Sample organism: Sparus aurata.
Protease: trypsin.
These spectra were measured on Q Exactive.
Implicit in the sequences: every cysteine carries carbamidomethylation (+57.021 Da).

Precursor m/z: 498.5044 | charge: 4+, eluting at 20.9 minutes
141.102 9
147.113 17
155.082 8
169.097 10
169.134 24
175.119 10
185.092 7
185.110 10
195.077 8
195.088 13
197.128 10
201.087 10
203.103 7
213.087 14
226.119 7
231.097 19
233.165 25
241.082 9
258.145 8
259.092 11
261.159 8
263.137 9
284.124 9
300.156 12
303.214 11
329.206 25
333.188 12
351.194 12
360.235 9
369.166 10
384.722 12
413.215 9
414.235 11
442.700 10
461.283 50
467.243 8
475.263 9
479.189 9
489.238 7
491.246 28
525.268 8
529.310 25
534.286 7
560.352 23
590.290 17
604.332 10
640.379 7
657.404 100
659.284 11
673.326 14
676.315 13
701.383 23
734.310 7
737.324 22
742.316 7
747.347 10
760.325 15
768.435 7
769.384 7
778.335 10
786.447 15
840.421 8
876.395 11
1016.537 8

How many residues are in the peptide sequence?
Peptide length = 19 residues.

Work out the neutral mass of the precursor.
That works out to 1989.988 Da: (m/z − 1.00728) × 4.

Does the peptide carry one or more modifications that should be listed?
Modifications to report: none.

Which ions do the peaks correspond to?
y1 +K 147.113, y2 +R 303.214, y3 +G 360.235, y4 +T 461.283, y5 +V 560.352, y6 +P 657.404, y6++ 329.206, y7 +E 786.447, y9 +TE 1016.537, b7 676.315, y6-NH3 640.379, y7-H2O 768.435, y7-H2O++ 384.722, b7-NH3 659.284, VTG internal 258.145, VAE internal 300.156

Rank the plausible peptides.
VNGNHGPVAETEEPVTGRK [99%]

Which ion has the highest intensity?
The signal at m/z 657.404 is annotated y6: the last 6 residues (PVTGRK), charge 1+.